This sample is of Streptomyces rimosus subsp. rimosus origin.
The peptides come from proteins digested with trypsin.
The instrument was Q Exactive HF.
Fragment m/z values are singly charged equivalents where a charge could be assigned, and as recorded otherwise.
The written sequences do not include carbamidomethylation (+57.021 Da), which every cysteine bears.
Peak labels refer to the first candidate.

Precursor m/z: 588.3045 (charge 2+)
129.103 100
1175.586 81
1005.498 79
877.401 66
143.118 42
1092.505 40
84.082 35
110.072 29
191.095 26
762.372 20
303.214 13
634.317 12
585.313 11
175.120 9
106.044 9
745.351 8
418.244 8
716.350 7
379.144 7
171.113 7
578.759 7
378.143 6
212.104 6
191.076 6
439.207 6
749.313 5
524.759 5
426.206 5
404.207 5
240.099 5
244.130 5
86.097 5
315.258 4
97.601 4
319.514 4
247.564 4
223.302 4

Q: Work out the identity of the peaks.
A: 303.21 (y2) | 418.24 (y3) | 634.32 (y5) | 762.37 (y6) | 877.40 (y7) | 439.21 (y7++) | 1005.50 (y8) | 171.11 (b2) | 129.10 (y1-H2O) | 745.35 (y6-NH3) | 143.12 (a2) | 84.08 (imm. K-NH3) | 86.10 (imm. L/I)

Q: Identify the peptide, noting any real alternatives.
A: GIKDQSEDRK
Conf.: 99%

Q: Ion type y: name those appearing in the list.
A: y2, y3, y5, y6, y7 and y8.

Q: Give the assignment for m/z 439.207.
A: The peak at m/z 439.207 is the ion y7++, which here means the last 7 residues (DQSEDRK), charge 2+.

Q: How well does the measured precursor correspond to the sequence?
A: The theoretical value, m/z 588.3044, yields a relative error of +0.2 ppm.

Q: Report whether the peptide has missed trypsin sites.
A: 2 altogether: after K3 and R9.